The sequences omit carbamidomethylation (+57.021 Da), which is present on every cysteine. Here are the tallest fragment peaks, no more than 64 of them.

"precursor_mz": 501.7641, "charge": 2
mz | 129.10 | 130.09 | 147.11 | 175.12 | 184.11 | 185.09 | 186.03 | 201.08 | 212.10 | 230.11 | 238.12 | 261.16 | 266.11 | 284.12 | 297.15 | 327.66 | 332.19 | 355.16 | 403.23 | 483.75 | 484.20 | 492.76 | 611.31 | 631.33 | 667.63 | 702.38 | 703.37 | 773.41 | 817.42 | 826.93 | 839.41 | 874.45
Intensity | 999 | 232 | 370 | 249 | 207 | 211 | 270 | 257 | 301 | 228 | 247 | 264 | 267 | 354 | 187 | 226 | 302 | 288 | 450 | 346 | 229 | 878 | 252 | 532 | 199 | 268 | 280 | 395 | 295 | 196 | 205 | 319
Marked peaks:
129.10 → y1-H2O
130.09 → y1-NH3
147.11 → y1
201.08 → int AE
212.10 → b2-H2O
230.11 → b2
261.16 → y2
284.12 → b3-NH3
332.19 → y3
355.16 → b4-NH3
403.23 → y4
484.20 → b5-NH3
492.76 → precursor-H2O^2
631.33 → y6
702.38 → y7
773.41 → y8
874.45 → y9
Peptide call: QTAAEVAANK [near certain]
Mods: none | Precursor error: -0.5 ppm | Explained intensity: 65% | Bonds covered: 8 of 9 | Protein: Uncharacterized protein F07F6.4 (F07F6.4, Q09531) | Location: 245-254 | Taxon: Caenorhabditis elegans | Measured neutral mass: 1001.514 Da | Order not fixed by the main ion series: E5-V6

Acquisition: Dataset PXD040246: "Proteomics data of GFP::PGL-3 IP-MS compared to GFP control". organism=Caenorhabditis elegans. The enzyme used for digestion was trypsin. The fragmentation method was HCD, and the measurements were made on Orbitrap Exploris 480.